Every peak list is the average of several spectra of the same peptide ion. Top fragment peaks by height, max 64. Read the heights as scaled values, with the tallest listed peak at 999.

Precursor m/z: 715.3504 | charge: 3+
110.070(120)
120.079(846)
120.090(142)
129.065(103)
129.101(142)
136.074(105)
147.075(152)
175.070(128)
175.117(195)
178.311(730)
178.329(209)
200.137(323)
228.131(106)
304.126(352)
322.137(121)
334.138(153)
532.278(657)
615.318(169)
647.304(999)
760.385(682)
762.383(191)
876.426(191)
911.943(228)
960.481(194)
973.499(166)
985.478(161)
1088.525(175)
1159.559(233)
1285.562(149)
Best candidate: SSFADILNHADNVIN(+0.98)QQTR - 99%
Mods: deamidation on N15; Monoisotopic mass: 2143.0294 Da; Share of listed intensity explained: 76%; Residues whose order the peaks leave open: D5-I6, L7-H9, Q16-T18
Marked peaks: imm. H (110.07); imm. F (120.08); a2 (147.08); b2 (175.07); y1 (175.12); int. LN-CO (200.14); int. LN (228.13); b3-H2O (304.13); b3 (322.14); int. FAD (334.14); y4 (532.28); y5 (647.30); y6 (760.39); y13++ (762.38); y15++ (876.43); y16++ (911.94); y8 (973.50); y9 (1088.53); y10 (1159.56); b12 (1285.56)

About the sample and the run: The sample was obtained from Escherichia coli. The technique used to fragment the peptides was HCD.